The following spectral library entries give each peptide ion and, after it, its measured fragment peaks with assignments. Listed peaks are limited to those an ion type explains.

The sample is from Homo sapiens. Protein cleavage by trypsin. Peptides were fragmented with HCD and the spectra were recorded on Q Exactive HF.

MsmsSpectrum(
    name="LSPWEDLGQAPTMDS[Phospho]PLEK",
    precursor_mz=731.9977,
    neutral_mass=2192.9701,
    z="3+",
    peak_list={549.233: (1000, "y9(2+)"), 1097.460: (652, "y9"), 999.482: (451, "y9-H3PO4"), 528.209: (357, "int PWED"), 486.292: (324, "y4"), 186.088: (302, "int GQ"), 1000.406: (253, "y8"), 500.244: (243, "y9-H3PO4(2+)"), 899.359: (232, "y7"), 201.124: (232, "b2"), 1079.450: (216, "y9-H2O"), 641.294: (213, "int PWEDL"), 413.182: (191, "int PWE"), 284.139: (182, "int PW"), 768.317: (174, "y6"), 199.108: (173, "int PT"), 173.129: (168, "a2"), 613.298: (150, "b5"), 728.326: (146, "b6"), 653.291: (145, "y5"), 1026.490: (145, "b9"), 841.409: (136, "b7"), 147.113: (129, "y1"), 670.341: (128, "y6-H3PO4"), 584.752: (118, "y10(2+)"), 801.383: (114, "y7-H3PO4"), 256.145: (113, "int PW-CO"), 1168.495: (111, "y10"), 1097.526: (109, "b10"), 698.314: (107, "int PWEDLG"), 171.113: (102, "int LG"), 540.229: (102, "y9-H2O(2+)"), 902.427: (78, "y8-H3PO4"), 445.175: (74, "int PTMD"), 276.155: (66, "y2"), 555.313: (65, "y5-H3PO4"), 129.103: (58, "y1-H2O"), 130.087: (51, "y1-NH3"), 299.172: (51, "int LGQ"), 1070.519: (47, "y10-H3PO4"), 414.198: (45, "int DLGQ"), 257.125: (45, "int GQA"), 823.400: (44, "b7-H2O"), 159.092: (44, "immonium W"), 1079.514: (41, "b10-H2O"), 258.145: (41, "y2-H2O"), 595.288: (41, "b5-H2O"), 1150.486: (40, "y10-H2O"), 370.209: (40, "int LGQA"), 710.315: (39, "b6-H2O"), 181.097: (39, "int PT-H2O"), 1008.479: (38, "b9-H2O"), 169.097: (37, "int AP"), 280.166: (33, "b3-H2O"), 229.118: (31, "int DL"), 575.746: (30, "y10-H2O(2+)"), 500.215: (30, "int SPWE"), 270.145: (29, "int APT"), 535.764: (28, "y10-H3PO4(2+)"), 431.157: (26, "int WED")}
)
Confidence: high, 99%